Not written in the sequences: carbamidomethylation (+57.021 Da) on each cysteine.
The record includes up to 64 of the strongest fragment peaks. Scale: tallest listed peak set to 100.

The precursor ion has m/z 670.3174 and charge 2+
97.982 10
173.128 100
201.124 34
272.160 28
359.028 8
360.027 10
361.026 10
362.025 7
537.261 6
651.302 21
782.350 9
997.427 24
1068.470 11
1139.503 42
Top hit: TVAATNMNSTSSR (confidence 0.99)
Mods: none
Molecular formula: C51H90N18O22S
Calculated monoisotopic mass: 1338.6198 Da
Intensity explained: 86%
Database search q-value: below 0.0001
From protein: Kinesin-like protein unc-104 (unc-104, P23678)
Neutral mass: 1338.620 Da
Residues whose order the peaks leave open: T1-V2, T5-N6, S9-R13
Peak labels: 537.261 = y5 | 651.302 = y6 | 782.350 = y7 | 997.427 = y9 | 1068.470 = y10 | 1139.503 = y11 | 201.124 = b2 | 272.160 = b3 | 173.128 = a2

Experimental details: The sample analysed here came from Caenorhabditis elegans. The peptides come from proteins digested with trypsin. Instrument used: Q Exactive HF. Fragmentation used: HCD.